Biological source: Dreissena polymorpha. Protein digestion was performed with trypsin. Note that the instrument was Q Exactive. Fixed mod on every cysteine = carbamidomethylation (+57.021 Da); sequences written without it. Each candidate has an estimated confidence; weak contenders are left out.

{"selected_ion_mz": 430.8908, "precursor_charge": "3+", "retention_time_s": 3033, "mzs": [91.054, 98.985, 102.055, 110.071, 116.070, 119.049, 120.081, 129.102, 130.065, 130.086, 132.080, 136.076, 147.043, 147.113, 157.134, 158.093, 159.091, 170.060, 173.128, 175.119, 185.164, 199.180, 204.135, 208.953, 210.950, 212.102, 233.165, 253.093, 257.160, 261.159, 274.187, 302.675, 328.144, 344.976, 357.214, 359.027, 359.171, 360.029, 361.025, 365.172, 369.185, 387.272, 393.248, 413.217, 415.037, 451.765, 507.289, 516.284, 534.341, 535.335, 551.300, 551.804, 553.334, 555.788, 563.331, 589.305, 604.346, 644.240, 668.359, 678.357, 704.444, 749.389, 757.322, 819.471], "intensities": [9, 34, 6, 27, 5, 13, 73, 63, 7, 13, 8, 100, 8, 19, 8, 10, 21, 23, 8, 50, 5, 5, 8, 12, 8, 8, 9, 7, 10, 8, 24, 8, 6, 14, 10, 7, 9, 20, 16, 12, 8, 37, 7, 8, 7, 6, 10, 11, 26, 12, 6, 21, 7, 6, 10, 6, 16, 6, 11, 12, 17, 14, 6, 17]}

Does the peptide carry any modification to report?
No modification to report.

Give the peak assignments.
y1 = 175.12; y2 = 274.19; y3 = 387.27; y4 = 534.34; y6 = 704.44; y7 = 819.47; b6 = 644.24; b7 = 757.32; y1-NH3 = 158.09; y2-NH3 = 257.16; y10-NH3²⁺ = 555.79; LF-CO internal = 233.17; HD internal = 253.09; LF internal = 261.16; imm. H = 110.07; imm. F = 120.08; imm. Y = 136.08

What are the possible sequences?
YGNHDGLFLVR - near certain

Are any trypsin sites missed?
No.

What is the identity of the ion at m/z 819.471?
Assignment for m/z 819.471: y7, i.e. the last 7 residues (DGLFLVR), charge 1+.

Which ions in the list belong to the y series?
y1, y2, y3, y4, y6 and y7.

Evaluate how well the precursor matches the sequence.
With a calculated m/z of 430.8912, the error comes to -0.9 ppm.